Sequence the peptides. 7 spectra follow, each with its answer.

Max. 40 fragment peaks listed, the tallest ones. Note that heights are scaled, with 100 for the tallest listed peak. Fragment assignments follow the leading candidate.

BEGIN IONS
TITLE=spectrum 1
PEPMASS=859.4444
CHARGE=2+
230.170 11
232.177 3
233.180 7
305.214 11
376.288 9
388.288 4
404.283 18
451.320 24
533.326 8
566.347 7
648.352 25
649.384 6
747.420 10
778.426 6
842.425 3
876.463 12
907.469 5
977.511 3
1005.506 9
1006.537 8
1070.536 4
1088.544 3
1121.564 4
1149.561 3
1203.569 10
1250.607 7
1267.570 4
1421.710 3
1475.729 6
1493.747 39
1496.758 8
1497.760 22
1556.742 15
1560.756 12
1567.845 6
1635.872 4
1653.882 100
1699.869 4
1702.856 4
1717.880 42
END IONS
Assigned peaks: 451.32 -> y1 +K(tmtpro); 566.35 -> y2 +D; 842.43 -> y4 +EM(ox); 1070.54 -> y6 +VE; 404.28 -> b1 +(tmtpro)-V; 533.33 -> b2 +E; 648.35 -> b3 +D; 747.42 -> b4 +V; 876.46 -> b5 +E; 1005.51 -> b6 +E; 1267.57 -> b8 +M(ox)D; 649.38 -> y3-CH4SO; 778.43 -> y4-CH4SO; 907.47 -> y5-CH4SO; 1006.54 -> y6-CH4SO; 1121.56 -> y7-CH4SO; 1250.61 -> y8-CH4SO; 1088.54 -> b7-CH4SO; 1203.57 -> b8-CH4SO; 376.29 -> a1; 977.51 -> a6; 1717.88 -> prec; 305.21 -> tag ion
Putative IDs:
1. (tmtpro)-VEDVEEM(ox)DK(tmtpro) 99%

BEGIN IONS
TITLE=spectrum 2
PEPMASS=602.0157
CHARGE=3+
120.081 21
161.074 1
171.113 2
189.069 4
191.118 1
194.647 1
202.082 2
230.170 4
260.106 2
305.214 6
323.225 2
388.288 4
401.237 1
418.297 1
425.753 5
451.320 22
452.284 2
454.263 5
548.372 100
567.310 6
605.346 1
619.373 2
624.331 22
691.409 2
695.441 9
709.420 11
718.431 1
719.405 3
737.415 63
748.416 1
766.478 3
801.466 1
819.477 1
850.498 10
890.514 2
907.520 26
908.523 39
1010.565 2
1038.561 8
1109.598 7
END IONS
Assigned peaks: 451.32 -> y1 +K(tmtpro); 548.37 -> y2 +P; 695.44 -> y3 +F; 766.48 -> y4 +A; 619.37 -> y9 2+; 452.28 -> b1 +(tmtpro)-F; 567.31 -> b2 +D; 624.33 -> b3 +G; 737.42 -> b4 +I; 850.50 -> b5 +L; 907.52 -> b6 +G; 1038.56 -> b7 +M; 1109.60 -> b8 +A; 719.41 -> b4-H2O; 709.42 -> a4; 1010.57 -> a7; 161.07 -> int(GM-CO); 171.11 -> int(GI); 189.07 -> int(GM); 260.11 -> int(GMA); 120.08 -> imm F; 305.21 -> tag ion
Putative IDs:
1. (tmtpro)-FDGILGMAFPK(tmtpro) 99%

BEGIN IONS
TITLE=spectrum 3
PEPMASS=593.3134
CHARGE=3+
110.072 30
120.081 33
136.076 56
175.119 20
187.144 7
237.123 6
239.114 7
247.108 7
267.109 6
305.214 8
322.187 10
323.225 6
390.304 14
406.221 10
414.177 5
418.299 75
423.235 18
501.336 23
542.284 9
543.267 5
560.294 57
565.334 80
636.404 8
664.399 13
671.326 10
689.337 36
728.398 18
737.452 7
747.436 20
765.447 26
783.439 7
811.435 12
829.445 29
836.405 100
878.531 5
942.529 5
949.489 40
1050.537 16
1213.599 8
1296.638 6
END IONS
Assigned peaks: 175.12 -> y1 +R; 322.19 -> y2 +F; 423.24 -> y3 +T; 560.29 -> y4 +H; 689.34 -> y5 +E; 836.41 -> y6 +F; 949.49 -> y7 +I; 1050.54 -> y8 +T; 1213.60 -> y9 +Y; 418.30 -> b1 +(tmtpro)-I; 565.33 -> b2 +M(ox); 728.40 -> b3 +Y; 829.45 -> b4 +T; 942.53 -> b5 +I; 542.28 -> y4-H2O; 543.27 -> y4-NH3; 671.33 -> y5-H2O; 1296.64 -> y10-CH4SO; 501.34 -> b2-CH4SO; 664.40 -> b3-CH4SO; 765.45 -> b4-CH4SO; 811.44 -> b4-H2O; 878.53 -> b5-CH4SO; 390.30 -> a1; 239.11 -> int(HT); 267.11 -> int(EH); 414.18 -> int(FEH); 110.07 -> imm H; 120.08 -> imm F; 136.08 -> imm Y; 305.21 -> tag ion
Putative IDs:
1. (tmtpro)-IM(ox)YTIFEHTFR 99%

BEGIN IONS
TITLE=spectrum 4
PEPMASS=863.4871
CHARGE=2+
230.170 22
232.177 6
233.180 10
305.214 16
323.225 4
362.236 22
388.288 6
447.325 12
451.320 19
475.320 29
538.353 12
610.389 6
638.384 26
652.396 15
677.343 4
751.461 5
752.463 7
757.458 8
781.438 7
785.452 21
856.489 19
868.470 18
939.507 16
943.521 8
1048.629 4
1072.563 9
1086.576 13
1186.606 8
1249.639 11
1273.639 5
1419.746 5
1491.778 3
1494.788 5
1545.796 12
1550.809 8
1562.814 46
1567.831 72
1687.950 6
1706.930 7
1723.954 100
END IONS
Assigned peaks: 451.32 -> y1 +K(tmtpro); 752.46 -> y4 +PGF; 677.34 -> b3 +(tmtpro)-DEQ; 638.38 -> y3-NH3; 305.21 -> tag ion
Putative IDs:
1. (tmtpro)-DEQPLSPGFK(tmtpro) 90%

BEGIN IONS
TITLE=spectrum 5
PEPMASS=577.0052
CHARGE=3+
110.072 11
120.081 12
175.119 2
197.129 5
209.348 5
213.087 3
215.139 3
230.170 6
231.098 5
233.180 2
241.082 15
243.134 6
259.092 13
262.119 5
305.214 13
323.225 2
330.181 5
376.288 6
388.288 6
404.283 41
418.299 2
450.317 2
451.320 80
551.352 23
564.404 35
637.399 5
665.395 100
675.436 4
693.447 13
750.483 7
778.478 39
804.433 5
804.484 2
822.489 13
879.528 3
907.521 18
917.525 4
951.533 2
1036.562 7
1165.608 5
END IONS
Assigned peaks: 451.32 -> y1 +K(tmtpro); 564.40 -> y2 +L; 693.45 -> y3 +E; 822.49 -> y4 +E; 951.53 -> y5 +E; 404.28 -> b1 +(tmtpro)-V; 551.35 -> b2 +F; 665.40 -> b3 +N; 778.48 -> b4 +L; 907.52 -> b5 +E; 1036.56 -> b6 +E; 1165.61 -> b7 +E; 675.44 -> y3-H2O; 804.48 -> y4-H2O; 376.29 -> a1; 637.40 -> a3; 750.48 -> a4; 879.53 -> a5; 215.14 -> int(LE-CO); 231.10 -> int(EE-CO); 241.08 -> int(EE-H2O); 243.13 -> int(LE); 259.09 -> int(EE); 262.12 -> int(FN); 120.08 -> imm F; 305.21 -> tag ion
Putative IDs:
1. (tmtpro)-VFNLEEELK(tmtpro) 99%

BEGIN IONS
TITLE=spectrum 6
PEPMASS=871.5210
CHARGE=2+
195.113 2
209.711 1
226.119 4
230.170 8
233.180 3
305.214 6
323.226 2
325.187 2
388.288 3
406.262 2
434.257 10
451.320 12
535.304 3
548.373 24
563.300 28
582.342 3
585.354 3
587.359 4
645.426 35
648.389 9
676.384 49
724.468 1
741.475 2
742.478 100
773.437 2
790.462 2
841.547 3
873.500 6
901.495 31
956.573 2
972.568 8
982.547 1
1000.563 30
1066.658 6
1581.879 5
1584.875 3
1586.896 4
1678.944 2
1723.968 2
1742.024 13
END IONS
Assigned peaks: 451.32 -> y1 +K(tmtpro); 548.37 -> y2 +P; 645.43 -> y3 +P; 742.48 -> y4 +P; 841.55 -> y5 +V; 1066.66 -> y7 +PQ; 434.26 -> b1 +(tmtpro)-E; 563.30 -> b2 +E; 676.38 -> b3 +L; 773.44 -> b4 +P; 901.50 -> b5 +Q; 1000.56 -> b6 +V; 724.47 -> y4-H2O; 982.55 -> b6-H2O; 406.26 -> a1; 535.30 -> a2; 648.39 -> a3; 873.50 -> a5; 972.57 -> a6; 1742.02 -> prec; 195.11 -> int(PP); 226.12 -> int(PQ); 325.19 -> int(PQV); 305.21 -> tag ion
Putative IDs:
1. (tmtpro)-EELPQVPPPK(tmtpro) 99%

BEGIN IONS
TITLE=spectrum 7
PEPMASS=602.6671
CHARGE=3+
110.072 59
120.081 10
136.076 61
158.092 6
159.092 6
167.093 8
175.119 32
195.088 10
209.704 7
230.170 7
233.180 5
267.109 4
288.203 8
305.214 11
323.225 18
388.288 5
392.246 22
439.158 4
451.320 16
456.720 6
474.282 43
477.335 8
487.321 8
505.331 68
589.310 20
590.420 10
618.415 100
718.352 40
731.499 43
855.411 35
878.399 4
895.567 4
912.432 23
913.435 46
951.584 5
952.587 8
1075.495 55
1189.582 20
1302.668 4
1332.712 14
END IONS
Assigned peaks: 175.12 -> y1 +R; 288.20 -> y2 +I; 474.28 -> y3 +W; 589.31 -> y4 +D; 718.35 -> y5 +E; 855.41 -> y6 +H; 912.43 -> y7 +G; 456.72 -> y7 2+; 1075.50 -> y8 +Y; 392.25 -> b1 +(tmtpro)-S; 505.33 -> b2 +L; 618.42 -> b3 +L; 731.50 -> b4 +L; 951.58 -> b6 +YG; 1332.71 -> b9 +HED; 158.09 -> y1-NH3; 487.32 -> b2-H2O; 477.34 -> a2; 590.42 -> a3; 167.09 -> int(GH-CO); 195.09 -> int(GH); 267.11 -> int(HE); 439.16 -> int(GHED); 110.07 -> imm H; 136.08 -> imm Y; 159.09 -> imm W; 305.21 -> tag ion
Putative IDs:
1. (tmtpro)-SLLLYGHEDWIR 99%

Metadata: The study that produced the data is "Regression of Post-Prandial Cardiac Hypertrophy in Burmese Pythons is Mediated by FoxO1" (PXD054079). Species of origin: Python bivittatus. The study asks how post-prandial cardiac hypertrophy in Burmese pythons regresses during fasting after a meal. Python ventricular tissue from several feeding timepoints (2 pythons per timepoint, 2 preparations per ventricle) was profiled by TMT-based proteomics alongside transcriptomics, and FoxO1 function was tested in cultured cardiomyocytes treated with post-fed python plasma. Proteolysis was carried out with trypsin. Analysis was carried out on Q Exactive HF-X. The software merged each recognised isotope cluster into one peak at charge 1.